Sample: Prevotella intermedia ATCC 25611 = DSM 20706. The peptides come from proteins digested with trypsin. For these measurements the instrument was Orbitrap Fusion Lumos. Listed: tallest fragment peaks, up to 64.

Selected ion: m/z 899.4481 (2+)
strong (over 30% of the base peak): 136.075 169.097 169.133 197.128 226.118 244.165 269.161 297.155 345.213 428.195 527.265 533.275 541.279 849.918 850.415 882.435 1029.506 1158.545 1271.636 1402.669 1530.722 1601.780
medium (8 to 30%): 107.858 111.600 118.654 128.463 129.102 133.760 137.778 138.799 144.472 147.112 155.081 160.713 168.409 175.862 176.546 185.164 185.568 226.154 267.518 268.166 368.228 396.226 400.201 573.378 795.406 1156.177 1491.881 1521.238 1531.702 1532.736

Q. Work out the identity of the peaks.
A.
147.112	y1+
244.165	y2+
345.213	y3+
533.275	y5+
795.406	y7+
882.435	y8+
1029.506	y9+
1158.545	y10+
1271.636	y11+
1402.669	y12+
1530.722	y14+
1601.780	y15+
849.918	y16++
197.128	b2+
268.166	b3+
396.226	b5+
527.265	b6+
129.102	y1-H2O+
226.154	y2-H2O+
169.133	a2+
368.228	a5+
169.097	PA internal
226.118	PAG internal
297.155	PAGA internal
428.195	PAGAM internal
541.279	PAGAML internal
136.075	Y immonium
850.415	y16++ iso1

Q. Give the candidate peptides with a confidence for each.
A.
- VPAGAMLEFSYVGMTPK 99%

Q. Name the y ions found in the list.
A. y1, y2, y3, y5, y7, y8, y9, y10, y11, y12, y14, y15 and y16.

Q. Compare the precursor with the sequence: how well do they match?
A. The error is -1.4 ppm, given a calculated m/z of 899.4493.